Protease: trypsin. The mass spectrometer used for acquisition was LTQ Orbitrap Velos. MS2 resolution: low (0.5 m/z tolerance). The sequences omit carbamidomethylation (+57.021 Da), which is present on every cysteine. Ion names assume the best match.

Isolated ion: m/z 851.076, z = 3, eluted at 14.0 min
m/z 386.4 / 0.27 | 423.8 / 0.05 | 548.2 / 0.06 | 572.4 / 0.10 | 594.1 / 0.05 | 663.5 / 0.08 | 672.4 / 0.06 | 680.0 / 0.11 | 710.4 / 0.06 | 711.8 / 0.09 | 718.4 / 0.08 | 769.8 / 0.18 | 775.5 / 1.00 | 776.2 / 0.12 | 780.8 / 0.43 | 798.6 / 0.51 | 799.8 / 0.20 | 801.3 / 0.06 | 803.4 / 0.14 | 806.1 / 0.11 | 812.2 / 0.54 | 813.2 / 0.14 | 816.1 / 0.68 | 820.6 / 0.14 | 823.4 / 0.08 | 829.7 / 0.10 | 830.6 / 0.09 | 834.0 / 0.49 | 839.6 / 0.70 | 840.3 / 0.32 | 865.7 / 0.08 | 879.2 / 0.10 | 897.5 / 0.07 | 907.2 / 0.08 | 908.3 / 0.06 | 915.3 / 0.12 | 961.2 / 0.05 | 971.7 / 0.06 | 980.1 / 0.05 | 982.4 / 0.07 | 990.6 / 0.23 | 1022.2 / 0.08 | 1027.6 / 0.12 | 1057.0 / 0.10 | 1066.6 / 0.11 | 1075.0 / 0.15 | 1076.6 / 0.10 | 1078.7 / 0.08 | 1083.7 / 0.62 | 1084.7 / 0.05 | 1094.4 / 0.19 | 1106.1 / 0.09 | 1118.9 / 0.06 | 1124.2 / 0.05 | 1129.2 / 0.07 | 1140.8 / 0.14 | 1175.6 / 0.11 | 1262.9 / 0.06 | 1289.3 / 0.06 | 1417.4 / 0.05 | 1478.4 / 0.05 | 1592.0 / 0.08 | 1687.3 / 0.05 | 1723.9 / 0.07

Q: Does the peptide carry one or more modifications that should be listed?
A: No, nothing to report.

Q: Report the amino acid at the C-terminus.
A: R = arginine.

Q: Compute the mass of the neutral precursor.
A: Multiplying (m/z − 1.00728) by 3 gives a neutral mass of 2550.206 Da.

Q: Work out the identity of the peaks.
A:
y3 386.4
y5 572.4
y7++ 423.8
y18++ 915.3
y21++ 1094.4
y22+++ 775.5
b11 1175.6
b16 1592.0
b19++ 990.6
b21++ 1083.7
b22++ 1140.8
y13-H2O++ 680.0
y20-H2O++ 1027.6
b7-H2O 803.4
b21-NH3++ or b21-H2O++ 1075.0

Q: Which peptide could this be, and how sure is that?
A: NIHDNKVSGPLSGNSANHHADNPR
How sure: high, 99%

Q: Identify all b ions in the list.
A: b11, b16, b19, b21 and b22.

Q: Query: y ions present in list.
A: y3, y5, y7, y18, y21 and y22.

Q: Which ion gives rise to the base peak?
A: Peak at m/z 775.5, assigned y22+++: the last 22 residues (HDNKVSGPLSGNSANHHADNPR), charge 3+.

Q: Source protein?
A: Nipped-B-like protein (NIPBL, Q6KC79), residues 217 to 240.